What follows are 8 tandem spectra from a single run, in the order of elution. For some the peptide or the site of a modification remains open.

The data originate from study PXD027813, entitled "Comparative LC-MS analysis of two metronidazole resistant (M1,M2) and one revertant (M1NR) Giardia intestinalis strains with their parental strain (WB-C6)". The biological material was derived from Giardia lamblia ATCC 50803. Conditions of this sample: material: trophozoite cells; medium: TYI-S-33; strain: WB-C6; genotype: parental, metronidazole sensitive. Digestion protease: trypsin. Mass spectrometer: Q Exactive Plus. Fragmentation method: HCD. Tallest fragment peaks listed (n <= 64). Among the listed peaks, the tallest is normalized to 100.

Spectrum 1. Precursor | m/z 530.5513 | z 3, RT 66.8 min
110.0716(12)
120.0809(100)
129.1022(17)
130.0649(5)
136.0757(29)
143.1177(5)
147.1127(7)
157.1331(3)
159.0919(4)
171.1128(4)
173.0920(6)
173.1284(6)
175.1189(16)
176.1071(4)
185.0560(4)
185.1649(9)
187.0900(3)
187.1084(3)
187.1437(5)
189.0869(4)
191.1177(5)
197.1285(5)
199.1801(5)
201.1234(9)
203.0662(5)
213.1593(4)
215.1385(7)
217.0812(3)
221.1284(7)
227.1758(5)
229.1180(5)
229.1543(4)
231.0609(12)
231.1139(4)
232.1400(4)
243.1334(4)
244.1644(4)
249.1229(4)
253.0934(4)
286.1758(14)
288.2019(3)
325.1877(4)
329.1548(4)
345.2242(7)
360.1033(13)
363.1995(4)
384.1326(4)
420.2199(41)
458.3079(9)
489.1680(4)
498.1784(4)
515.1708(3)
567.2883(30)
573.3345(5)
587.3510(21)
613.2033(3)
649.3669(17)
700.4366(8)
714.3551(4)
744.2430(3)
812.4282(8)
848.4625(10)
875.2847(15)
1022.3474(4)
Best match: MMDHMNDFFGSTR with an M+1 precursor, 99%
Modified residues: none | Chemical formula: C66H97N19O21S3 | Protein match: Disc-associated protein (GL50803_0016424, E2RTV5) | Measured neutral mass: 1588.632 Da (M+1 peak)
Fragment ions: 175.12 = y(1) | 363.20 = y(3) | 420.22 = y(4) | 567.29 = y(5) | 714.36 = y(6) | 515.17 = b(4) | 875.28 = b(7) | 1022.35 = b(8) | 360.10 = b(3)-H2O | 189.09 = internal ST | 253.09 = internal DH | 384.13 = internal MDH | 498.18 = internal DHMN | 110.07 = Imm-H | 120.08 = Imm-F

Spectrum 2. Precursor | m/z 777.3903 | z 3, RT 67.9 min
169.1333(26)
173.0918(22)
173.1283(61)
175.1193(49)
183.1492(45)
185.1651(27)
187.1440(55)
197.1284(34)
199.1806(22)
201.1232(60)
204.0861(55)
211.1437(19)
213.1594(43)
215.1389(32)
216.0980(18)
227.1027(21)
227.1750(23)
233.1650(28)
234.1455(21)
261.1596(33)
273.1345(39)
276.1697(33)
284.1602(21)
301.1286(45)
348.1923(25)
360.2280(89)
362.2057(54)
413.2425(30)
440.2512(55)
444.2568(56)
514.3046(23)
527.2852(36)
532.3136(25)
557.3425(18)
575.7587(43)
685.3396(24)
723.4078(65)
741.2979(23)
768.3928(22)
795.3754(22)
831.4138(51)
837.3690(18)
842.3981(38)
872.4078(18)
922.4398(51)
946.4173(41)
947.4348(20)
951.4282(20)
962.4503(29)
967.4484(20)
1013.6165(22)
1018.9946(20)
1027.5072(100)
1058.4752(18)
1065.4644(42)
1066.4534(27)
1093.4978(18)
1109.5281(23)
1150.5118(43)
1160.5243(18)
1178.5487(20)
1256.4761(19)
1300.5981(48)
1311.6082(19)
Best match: KFPITALNEHINEC(+57.02)TESLGR with an M+1 precursor, 75%
Measured neutral mass: 2329.149 Da (M+1 peak)
Fragment ions: 175.12 = y(1) | 951.43 = y(8) | 1065.46 = y(9) | 1178.55 = y(10) | 922.44 = y(16)++ | 1027.51 = y(18)++ | 685.34 = y(18)+++ | 276.17 = b(2) | 1160.52 = y(10)-H2O | 1018.99 = y(18)-NH3++

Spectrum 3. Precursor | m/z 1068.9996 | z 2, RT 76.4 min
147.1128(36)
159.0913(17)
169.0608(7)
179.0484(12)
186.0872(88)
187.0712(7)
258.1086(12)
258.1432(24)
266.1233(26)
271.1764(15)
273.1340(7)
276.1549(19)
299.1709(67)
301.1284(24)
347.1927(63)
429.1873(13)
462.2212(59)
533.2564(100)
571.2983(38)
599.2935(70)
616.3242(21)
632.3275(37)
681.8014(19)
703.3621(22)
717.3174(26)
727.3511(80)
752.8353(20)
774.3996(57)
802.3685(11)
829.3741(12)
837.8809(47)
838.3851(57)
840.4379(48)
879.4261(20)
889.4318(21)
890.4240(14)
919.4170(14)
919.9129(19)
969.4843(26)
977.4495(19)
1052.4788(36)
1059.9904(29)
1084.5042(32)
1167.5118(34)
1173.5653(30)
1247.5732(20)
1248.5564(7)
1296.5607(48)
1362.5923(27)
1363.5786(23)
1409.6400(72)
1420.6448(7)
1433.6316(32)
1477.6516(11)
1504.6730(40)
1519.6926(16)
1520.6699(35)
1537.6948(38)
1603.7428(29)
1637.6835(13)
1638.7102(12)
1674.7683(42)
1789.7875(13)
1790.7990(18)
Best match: ANIYHQLEDYDAAVADAEK with an M+1 precursor, 99%
Modified residues: none | Chemical formula: C93H138N24O34 | Protein match: Stress-induced-phosphoprotein 1 (GL50803_0027310, A8BX22) | Measured neutral mass: 2135.985 Da (M+1 peak)
Fragment ions: 147.11 = y(1) | 276.15 = y(2) | 347.19 = y(3) | 462.22 = y(4) | 533.26 = y(5) | 632.33 = y(6) | 703.36 = y(7) | 774.40 = y(8) | 889.43 = y(9) | 1052.48 = y(10) | 1167.51 = y(11) | 1296.56 = y(12) | 1409.64 = y(13) | 1537.69 = y(14) | 919.42 = y(16)++ | 186.09 = b(2) | 299.17 = b(3) | 599.29 = b(5) | 727.35 = b(6) | 840.44 = b(7) | 969.48 = b(8) | 1084.50 = b(9) | 1247.57 = b(10) | 1362.59 = b(11) | 681.80 = b(11)++ | 1433.63 = b(12) | 717.32 = b(12)++ | 1504.67 = b(13) | 752.84 = b(13)++ | 1603.74 = b(14) | 802.37 = b(14)++ | 1674.77 = b(15) | 837.88 = b(15)++ | 1789.79 = b(16) | 258.14 = y(2)-H2O | 1519.69 = y(14)-H2O | 1520.67 = y(14)-NH3 | 169.06 = b(2)-NH3 | 829.37 = b(15)-NH3++ | 271.18 = a(3) | 571.30 = a(5) | 1059.99 = precursor-NH3++ | 187.07 = internal DA | 258.11 = internal DAA | 266.12 = internal HQ | 273.13 = internal YH-CO | 301.13 = internal YH | 429.19 = internal YHQ | 838.39 = b(15)++ isotope | 919.91 = y(16)++ isotope | 1790.80 = b(16) isotope

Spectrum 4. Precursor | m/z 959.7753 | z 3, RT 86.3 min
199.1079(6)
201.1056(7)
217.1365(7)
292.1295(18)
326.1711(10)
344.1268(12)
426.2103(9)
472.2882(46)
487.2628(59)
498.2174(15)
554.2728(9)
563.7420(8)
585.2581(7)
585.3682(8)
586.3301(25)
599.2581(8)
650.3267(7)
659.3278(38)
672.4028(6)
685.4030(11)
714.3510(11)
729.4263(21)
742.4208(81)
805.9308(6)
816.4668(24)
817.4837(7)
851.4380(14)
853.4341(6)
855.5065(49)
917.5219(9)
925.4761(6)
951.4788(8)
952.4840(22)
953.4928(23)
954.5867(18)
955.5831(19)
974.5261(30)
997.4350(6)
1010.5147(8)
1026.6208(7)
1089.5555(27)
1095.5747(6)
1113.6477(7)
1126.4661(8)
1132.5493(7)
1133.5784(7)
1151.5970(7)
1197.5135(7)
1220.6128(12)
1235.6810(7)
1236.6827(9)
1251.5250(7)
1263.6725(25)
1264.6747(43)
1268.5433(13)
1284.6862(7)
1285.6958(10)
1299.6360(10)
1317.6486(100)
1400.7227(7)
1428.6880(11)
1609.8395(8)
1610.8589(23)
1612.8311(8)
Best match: MIGDNTTTYEAAYQPMDGTSGSLPSLR with an M+1 precursor, 99%
Modified residues: none | Chemical formula: C121H190N32O45S2 | Protein match: Uncharacterized protein (GL50803_0010808, A8BAZ8) | Measured neutral mass: 2876.304 Da (M+1 peak)
Fragment ions: 472.29 = y(4) | 585.37 = y(5) | 672.40 = y(6) | 729.43 = y(7) | 816.47 = y(8) | 917.52 = y(9) | 974.53 = y(10) | 1089.56 = y(11) | 1220.61 = y(12) | 1317.65 = y(13) | 659.33 = y(13)++ | 997.44 = b(9) | 1126.47 = b(10) | 1197.51 = b(11) | 1268.54 = b(12) | 1299.64 = y(13)-H2O | 650.33 = y(13)-H2O++ | 1428.69 = y(14)-NH3 | 714.35 = y(14)-H2O++ | 1251.53 = b(12)-NH3 | 217.14 = a(2) | 344.13 = internal PMD

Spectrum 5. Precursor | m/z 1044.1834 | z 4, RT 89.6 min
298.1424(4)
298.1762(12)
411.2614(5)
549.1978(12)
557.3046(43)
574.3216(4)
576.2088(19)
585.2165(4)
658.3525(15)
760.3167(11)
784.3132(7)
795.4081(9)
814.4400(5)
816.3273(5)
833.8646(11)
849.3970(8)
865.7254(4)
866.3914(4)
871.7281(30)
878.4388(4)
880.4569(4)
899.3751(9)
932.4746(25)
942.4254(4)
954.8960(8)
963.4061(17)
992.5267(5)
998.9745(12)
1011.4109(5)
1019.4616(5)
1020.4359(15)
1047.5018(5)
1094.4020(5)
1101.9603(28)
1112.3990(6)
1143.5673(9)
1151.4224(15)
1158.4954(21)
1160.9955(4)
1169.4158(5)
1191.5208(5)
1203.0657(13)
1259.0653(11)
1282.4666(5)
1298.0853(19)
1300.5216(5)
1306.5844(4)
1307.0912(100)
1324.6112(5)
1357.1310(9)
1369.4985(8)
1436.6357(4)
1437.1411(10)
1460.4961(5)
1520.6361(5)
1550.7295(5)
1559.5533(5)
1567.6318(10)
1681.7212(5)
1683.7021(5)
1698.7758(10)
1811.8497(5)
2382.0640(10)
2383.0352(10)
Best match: TTC(+57.02)ADSTC(+57.02)GGTGMC(+57.02)VPSLLYNQMVC(+57.02)EC(+57.02)ADHHTPLDGR with an M+2 precursor, 99%
Modified residues: carbamidomethylation on C3, carbamidomethylation on C8, carbamidomethylation on C14, carbamidomethylation on C25 and carbamidomethylation on C27 | Chemical formula: C166H263N51O61S7 | Protein match: High cysteine membrane protein Group 1 (GL50803_0015317, A8BRY1) | Measured neutral mass: 4172.704 Da (M+2 peak)
Fragment ions: 557.30 = y(5) | 658.35 = y(6) | 795.41 = y(7) | 932.47 = y(8) | 1047.50 = y(9) | 1567.63 = y(13) | 784.31 = y(13)++ | 833.86 = y(14)++ | 899.38 = y(15)++ | 963.41 = y(16)++ | 1020.44 = y(17)++ | 1101.96 = y(18)++ | 1158.50 = y(19)++ | 1307.09 = y(22)++ | 871.73 = y(22)+++ | 1436.64 = y(24)++ | 549.20 = b(5) | 1112.40 = b(11) | 1169.42 = b(12) | 1460.50 = b(14) | 1559.55 = b(15) | 954.90 = y(16)-NH3++ | 1011.41 = y(17)-H2O++ | 1298.09 = y(22)-H2O++ | 1094.40 = b(11)-H2O | 1151.42 = b(12)-H2O | 1282.47 = b(13)-H2O | 298.18 = internal PSL | 411.26 = internal PSLL | 574.32 = internal PSLLY | 1437.14 = y(24)++ isotope

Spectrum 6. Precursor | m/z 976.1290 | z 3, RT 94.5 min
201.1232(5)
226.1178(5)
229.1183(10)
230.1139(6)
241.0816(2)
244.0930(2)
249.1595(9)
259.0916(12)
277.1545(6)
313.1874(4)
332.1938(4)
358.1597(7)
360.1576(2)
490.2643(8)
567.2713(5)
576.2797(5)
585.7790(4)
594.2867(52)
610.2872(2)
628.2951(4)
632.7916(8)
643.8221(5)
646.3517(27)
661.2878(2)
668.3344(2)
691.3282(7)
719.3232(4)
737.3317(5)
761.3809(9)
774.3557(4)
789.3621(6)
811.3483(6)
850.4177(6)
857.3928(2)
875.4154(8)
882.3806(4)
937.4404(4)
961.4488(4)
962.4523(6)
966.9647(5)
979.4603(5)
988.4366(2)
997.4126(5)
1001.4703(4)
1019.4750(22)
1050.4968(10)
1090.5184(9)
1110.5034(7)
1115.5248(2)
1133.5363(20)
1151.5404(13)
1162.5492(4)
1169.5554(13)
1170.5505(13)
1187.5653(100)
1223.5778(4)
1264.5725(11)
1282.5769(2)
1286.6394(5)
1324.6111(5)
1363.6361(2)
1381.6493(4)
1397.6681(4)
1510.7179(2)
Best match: YLTTEELEATMVEEVPAGSNN(+0.98)GVGTGQK with an M+1 precursor, 90%
Modified residues: deamidation on N21 | Chemical formula: C123H197N31O49S | Protein match: Uncharacterized protein (GL50803_0017255, A8BAD0) | Measured neutral mass: 2925.365 Da (M+1 peak)
Fragment ions: 332.19 = y(3) | 490.26 = y(5) | 646.35 = y(7) | 761.38 = y(8) | 875.42 = y(9) | 962.45 = y(10) | 1019.48 = y(11) | 1090.52 = y(12) | 1187.57 = y(13) | 594.29 = y(13)++ | 1286.64 = y(14) | 643.82 = y(14)++ | 277.15 = b(2) | 737.33 = b(6) | 850.42 = b(7) | 979.46 = b(8) | 1050.50 = b(9) | 1151.54 = b(10) | 1282.58 = b(11) | 1381.65 = b(12) | 1510.72 = b(13) | 1001.47 = y(11)-H2O | 1169.56 = y(13)-H2O | 1170.55 = y(13)-NH3 | 585.78 = y(13)-NH3++ | 1397.67 = y(15)-H2O | 719.32 = b(6)-H2O | 961.45 = b(8)-H2O | 1133.54 = b(10)-H2O | 1264.57 = b(11)-H2O | 1363.64 = b(12)-H2O | 249.16 = a(2) | 201.12 = internal VE-CO | 226.12 = internal PAG | 229.12 = internal VE | 241.08 = internal EE-H2O | 259.09 = internal EE | 358.16 = internal VEE | 360.16 = internal MVE

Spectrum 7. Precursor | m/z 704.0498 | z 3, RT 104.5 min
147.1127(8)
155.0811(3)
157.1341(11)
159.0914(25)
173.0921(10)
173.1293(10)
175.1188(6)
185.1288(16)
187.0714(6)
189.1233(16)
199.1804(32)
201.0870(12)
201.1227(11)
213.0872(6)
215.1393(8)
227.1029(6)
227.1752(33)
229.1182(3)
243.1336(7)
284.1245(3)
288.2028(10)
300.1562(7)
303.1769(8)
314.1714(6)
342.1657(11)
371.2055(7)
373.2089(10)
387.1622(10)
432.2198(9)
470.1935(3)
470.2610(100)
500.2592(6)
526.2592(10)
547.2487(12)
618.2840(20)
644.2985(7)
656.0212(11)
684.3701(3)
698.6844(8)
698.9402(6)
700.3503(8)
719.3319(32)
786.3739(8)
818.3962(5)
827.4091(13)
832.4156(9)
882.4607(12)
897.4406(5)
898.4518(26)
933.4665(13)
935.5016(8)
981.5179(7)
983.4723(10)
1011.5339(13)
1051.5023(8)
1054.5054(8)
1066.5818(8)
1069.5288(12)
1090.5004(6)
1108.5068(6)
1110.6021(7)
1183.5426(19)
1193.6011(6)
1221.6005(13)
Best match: LAETVDALSVVIADEIPPEK with an M+1 precursor, 99%
Modified residues: none | Chemical formula: C94H157N21O33 | Protein match: Glutamate synthase (GL50803_007195, A8BRQ2) | Measured neutral mass: 2109.128 Da (M+1 peak)
Fragment ions: 147.11 = y(1) | 373.21 = y(3) | 470.26 = y(4) | 827.41 = y(7) | 898.45 = y(8) | 1011.53 = y(9) | 1110.60 = y(10) | 185.13 = b(2) | 314.17 = b(3) | 700.35 = b(7) | 882.46 = b(9)-H2O | 981.52 = b(10)-H2O | 157.13 = a(2) | 300.16 = internal DAL

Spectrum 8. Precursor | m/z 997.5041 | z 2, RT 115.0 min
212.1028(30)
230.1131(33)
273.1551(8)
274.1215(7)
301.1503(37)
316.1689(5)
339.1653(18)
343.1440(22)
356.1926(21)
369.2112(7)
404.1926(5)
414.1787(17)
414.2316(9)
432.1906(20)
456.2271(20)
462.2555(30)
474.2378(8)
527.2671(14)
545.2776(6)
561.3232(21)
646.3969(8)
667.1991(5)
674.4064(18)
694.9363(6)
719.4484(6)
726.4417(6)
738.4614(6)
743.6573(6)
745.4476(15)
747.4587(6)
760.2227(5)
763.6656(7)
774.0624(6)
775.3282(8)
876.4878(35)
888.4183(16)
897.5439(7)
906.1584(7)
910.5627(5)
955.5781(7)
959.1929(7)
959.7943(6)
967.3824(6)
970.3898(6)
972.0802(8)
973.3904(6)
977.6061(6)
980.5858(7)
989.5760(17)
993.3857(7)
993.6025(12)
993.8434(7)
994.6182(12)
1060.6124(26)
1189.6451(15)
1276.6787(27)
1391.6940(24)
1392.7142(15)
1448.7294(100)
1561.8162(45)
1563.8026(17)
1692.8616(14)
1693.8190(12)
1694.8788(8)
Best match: ASAAMLGDSEAIMAIVSEVK with an M+1 precursor, 99%
Modified residues: none | Chemical formula: C84H145N21O30S2 | Protein match: Flagellar exit site protein (GL50803_008855, A8BCE5) | Measured neutral mass: 1992.994 Da (M+1 peak)
Fragment ions: 462.26 = y(4) | 561.32 = y(5) | 674.41 = y(6) | 745.45 = y(7) | 876.49 = y(8) | 989.58 = y(9) | 1060.61 = y(10) | 1189.65 = y(11) | 1276.68 = y(12) | 1391.69 = y(13) | 1448.73 = y(14) | 1561.82 = y(15) | 1692.86 = y(16) | 230.11 = b(3) | 301.15 = b(4) | 432.19 = b(5) | 545.28 = b(6) | 212.10 = b(3)-H2O | 414.18 = b(5)-H2O | 527.27 = b(6)-H2O | 273.16 = a(4) | 404.19 = a(5) | 274.12 = internal AAM | 316.17 = internal AML